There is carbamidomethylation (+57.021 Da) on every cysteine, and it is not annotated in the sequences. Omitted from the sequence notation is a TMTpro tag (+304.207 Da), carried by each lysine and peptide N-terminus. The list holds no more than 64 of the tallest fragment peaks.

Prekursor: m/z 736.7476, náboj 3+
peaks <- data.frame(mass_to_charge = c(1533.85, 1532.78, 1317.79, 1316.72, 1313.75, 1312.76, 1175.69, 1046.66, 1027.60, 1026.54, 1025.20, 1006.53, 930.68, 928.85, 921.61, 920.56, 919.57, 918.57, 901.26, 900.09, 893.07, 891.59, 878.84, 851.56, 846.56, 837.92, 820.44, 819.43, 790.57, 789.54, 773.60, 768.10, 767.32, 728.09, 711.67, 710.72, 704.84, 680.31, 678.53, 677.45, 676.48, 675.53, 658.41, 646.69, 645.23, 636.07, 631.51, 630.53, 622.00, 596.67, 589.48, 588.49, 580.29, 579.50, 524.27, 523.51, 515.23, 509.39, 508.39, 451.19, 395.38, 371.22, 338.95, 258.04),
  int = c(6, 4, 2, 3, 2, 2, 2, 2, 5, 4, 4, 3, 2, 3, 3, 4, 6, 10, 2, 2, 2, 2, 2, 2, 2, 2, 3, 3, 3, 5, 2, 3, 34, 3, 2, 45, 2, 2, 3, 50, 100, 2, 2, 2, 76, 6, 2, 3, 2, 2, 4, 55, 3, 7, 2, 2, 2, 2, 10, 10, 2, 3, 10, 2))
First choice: GGQNGTVQEIMIPAGK - 99%
Modifications: only the fixed ones; Monoisotopic mass: 2207.2229 Da; Error: -0.9 ppm; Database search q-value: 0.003; Taxon: Homo sapiens; Peptide ends: one end was not made by the enzyme
Peak assignments: 338.95 y4²⁺, 451.19 y1, 508.39 y2, 509.39 y2 isotope, 588.49 b9²⁺, 645.23 b10²⁺, 676.48 y4, 677.45 y4 isotope, 710.72 b11²⁺, 767.32 b12²⁺, 789.54 y5, 790.57 y5 isotope, 819.43 b6, 918.57 b7, 919.57 b7 isotope, 1046.66 b8, 1175.69 b9, 1532.78 b12

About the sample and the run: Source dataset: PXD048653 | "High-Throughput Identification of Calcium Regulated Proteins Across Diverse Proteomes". Source species: Homo sapiens. Sample details: strain: HEK293T; material: cell lysate, soluble fraction after heating; treatment: thermal gradient 42-62 °C (PISA); fraction: 3. The peptides result from digestion with trypsin. Setup: Orbitrap Eclipse, CID. The fragment scans are low resolution (about ±0.5 m/z).